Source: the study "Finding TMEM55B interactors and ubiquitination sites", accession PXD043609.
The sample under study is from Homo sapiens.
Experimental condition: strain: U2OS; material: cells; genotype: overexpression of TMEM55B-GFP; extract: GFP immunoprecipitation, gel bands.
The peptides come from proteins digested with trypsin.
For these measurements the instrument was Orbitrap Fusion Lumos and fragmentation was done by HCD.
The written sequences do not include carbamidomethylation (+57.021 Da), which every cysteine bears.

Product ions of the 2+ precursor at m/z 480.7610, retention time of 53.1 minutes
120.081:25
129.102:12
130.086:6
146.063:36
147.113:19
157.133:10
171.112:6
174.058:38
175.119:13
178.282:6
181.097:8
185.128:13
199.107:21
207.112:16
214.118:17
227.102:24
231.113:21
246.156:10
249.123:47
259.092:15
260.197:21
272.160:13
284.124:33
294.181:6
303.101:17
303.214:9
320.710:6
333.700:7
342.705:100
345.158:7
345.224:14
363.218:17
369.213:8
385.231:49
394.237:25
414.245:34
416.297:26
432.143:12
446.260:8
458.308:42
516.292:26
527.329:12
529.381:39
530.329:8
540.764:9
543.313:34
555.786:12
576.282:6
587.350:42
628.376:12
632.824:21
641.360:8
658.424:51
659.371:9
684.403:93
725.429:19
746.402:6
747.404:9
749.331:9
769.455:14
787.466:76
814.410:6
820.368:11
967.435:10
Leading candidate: (ac)-MEEILRK (99%)
Modifications: acetylation on the N-terminus
Chemical formula: C41H73N11O13S
Explained intensity: 32%
Cleavages seen: 6 of 6
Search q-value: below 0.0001
Organism: Homo sapiens
Observed mass: 959.507 Da
Interpreted peaks:
120.081:25 (?)
129.102:12 (y1-H2O)
130.086:6 (y1-NH3)
146.063:36 (a1)
147.113:19 (y1)
157.133:10 (?)
171.112:6 (?)
174.058:38 (b1)
175.119:13 (?)
178.282:6 (?)
181.097:8 (?)
185.128:13 (?)
199.107:21 (?)
207.112:16 (?)
214.118:17 (?)
227.102:24 (?)
231.113:21 (?)
246.156:10 (?)
249.123:47 (?)
259.092:15 (?)
260.197:21 (?)
272.160:13 (?)
284.124:33 (?)
294.181:6 (?)
303.101:17 (b2)
303.214:9 (y2)
320.710:6 (y5-H2O^2)
333.700:7 (?)
342.705:100 (?)
345.158:7 (?)
345.224:14 (?)
363.218:17 (?)
369.213:8 (?)
385.231:49 (y6-H2O^2)
394.237:25 (y6^2)
414.245:34 (?)
416.297:26 (y3)
432.143:12 (b3)
446.260:8 (?)
458.308:42 (?)
516.292:26 (?)
527.329:12 (?)
529.381:39 (y4)
530.329:8 (?)
540.764:9 (?)
543.313:34 (?)
555.786:12 (?)
576.282:6 (?)
587.350:42 (?)
628.376:12 (?)
632.824:21 (?)
641.360:8 (?)
658.424:51 (y5)
659.371:9 (?)
684.403:93 (?)
725.429:19 (?)
746.402:6 (?)
747.404:9 (?)
749.331:9 (?)
769.455:14 (y6-H2O)
787.466:76 (y6)
814.410:6 (b6)
820.368:11 (?)
967.435:10 (?)